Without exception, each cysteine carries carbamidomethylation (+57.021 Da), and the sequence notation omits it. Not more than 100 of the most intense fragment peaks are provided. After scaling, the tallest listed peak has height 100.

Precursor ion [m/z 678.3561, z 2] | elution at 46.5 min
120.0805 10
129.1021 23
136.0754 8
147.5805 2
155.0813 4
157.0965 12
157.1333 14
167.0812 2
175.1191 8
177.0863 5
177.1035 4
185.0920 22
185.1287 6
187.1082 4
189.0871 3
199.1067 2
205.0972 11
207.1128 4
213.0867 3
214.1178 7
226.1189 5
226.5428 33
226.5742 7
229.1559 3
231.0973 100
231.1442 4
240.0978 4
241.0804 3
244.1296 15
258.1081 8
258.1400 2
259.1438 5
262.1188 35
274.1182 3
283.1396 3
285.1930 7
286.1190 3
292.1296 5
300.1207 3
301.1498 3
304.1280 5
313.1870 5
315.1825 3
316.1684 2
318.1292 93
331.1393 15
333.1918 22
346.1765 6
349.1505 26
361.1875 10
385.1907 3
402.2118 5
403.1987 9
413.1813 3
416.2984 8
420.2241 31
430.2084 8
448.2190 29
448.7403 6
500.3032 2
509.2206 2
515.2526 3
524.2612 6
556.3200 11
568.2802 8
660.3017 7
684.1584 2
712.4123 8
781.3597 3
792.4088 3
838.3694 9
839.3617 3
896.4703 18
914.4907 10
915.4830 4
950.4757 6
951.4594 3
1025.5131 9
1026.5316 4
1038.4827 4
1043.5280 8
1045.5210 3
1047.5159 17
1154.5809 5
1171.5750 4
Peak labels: y1 +R (175.1191) | y6 (556.3200) | y8 +GV (712.4123) | y9 +W[+15.9949] (914.4907) | y10 +E (1043.5280) | b2 +AI (185.1287) | b3 +Q (313.1870) | y10-H2O (1025.5131) | a2 (157.1333) | a3 (285.1930)
Peptide: AIQEW[+15.9949]GVGPGAVR - 40%

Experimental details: The biological source of the sample is Fervidobacterium pennivorans DSM 9078. Proteolytic enzyme: trypsin. The peptides were measured on Orbitrap Exploris 480.